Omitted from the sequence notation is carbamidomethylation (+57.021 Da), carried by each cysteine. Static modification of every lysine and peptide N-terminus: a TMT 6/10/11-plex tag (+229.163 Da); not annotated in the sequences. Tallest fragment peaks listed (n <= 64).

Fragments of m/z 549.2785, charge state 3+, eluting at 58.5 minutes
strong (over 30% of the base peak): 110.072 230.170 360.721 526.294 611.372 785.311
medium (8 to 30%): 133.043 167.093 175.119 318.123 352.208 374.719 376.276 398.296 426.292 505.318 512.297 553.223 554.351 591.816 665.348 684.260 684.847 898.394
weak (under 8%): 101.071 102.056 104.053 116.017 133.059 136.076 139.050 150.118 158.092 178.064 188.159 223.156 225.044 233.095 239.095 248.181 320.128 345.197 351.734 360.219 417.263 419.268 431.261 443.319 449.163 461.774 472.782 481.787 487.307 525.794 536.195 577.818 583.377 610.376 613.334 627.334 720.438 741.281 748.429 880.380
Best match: PVQGHLTMSMCR
ID confidence: secure, 99%
Other contenders: n/a
Elemental formula: C65[13C]4H117N20[15N]O19S3; Error: +2.1 ppm; Intensity explained: 57%; Cleavages seen: 8 of 11; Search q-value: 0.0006; Protein match: Alpha-2-macroglobulin (A2M, A0ABI7YCN6); Protein positions: 248-259; Species: Felis catus; Stretches of unproven order: P1-V2, S9-C11
Fragment annotation: {"101.07": "immonium Q", "104.05": "immonium M", "110.07": "immonium H", "133.04": "immonium C(cam)", "158.09": "y1-NH3+", "175.12": "y1+", "230.17": "intact tag", "233.10": "int. TM", "318.12": "y2-NH3+", "320.13": "int. TMS", "374.72": "b5++", "398.30": "a2+", "426.29": "b2+", "431.26": "b6++", "449.16": "y3-NH3+", "472.78": "b7-H2O++", "481.79": "b7++", "536.20": "y4-NH3+", "553.22": "y4+", "554.35": "b3+", "583.38": "a4+", "611.37": "b4+", "684.26": "y5+", "720.44": "a5+", "748.43": "b5+", "785.31": "y6+", "880.38": "y7-H2O+", "898.39": "y7+"}

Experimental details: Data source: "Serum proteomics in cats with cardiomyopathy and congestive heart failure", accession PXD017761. Species of origin: Felis catus. The sample: material: serum. Enzymatic digestion was performed using trypsin. Spectra from Q Exactive.